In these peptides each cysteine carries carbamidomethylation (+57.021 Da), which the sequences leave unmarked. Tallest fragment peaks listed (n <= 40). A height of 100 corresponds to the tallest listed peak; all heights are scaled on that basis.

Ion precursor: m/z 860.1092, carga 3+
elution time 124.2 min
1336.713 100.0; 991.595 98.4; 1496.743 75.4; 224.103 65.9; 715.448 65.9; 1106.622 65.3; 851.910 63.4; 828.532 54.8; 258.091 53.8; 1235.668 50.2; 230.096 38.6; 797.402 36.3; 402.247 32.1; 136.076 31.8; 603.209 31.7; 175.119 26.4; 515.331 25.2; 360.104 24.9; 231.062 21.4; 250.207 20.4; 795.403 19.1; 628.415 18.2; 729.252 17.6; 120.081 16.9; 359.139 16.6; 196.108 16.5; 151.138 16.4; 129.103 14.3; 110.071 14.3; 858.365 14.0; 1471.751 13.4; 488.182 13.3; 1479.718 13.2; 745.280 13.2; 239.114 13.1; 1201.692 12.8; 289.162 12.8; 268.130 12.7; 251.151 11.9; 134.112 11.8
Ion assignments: 151.138 y1, 250.207 y2, 231.062 b2, 360.104 b3, 745.280 b6, 858.365 b7, 134.112 y1-NH3, 110.071 imm. H, 120.081 imm. F, 136.076 imm. Y
First choice: DDEFTHLYTLIVR(+6.02)PDNTYEVK(+4.03) - 0.90
Modified residues: a heavy SILAC label on R13 and a SILAC label on K21
Elemental formula: C110[13C]6H170[2H]4N28O38
Calculated monoisotopic mass: 2577.2996 Da
Precursor error: +2.4 ppm
Bonds covered: 6 of 20
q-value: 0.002
Protein match: Calreticulin (CALR, P27797)
Protein positions: 165-185
Species: Homo sapiens
Measured neutral mass: 2577.306 Da

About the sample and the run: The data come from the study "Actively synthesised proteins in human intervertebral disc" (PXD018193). The sample was prepared from Homo sapiens. Sample details: material: nucleus pulposus; clinical group: adolescent idiopathic scoliosis (young, non-degenerated); treatment: ex vivo explant culture with heavy arginine and lysine in hypoxia (1% oxygen); time: 7 days; medium: arginine- and lysine-free alpha-MEM with 10% dialysed FBS, Arg6 and Lys4. Digestion enzyme: trypsin. Fragmentation was carried out by HCD, with Orbitrap Fusion Lumos as the instrument.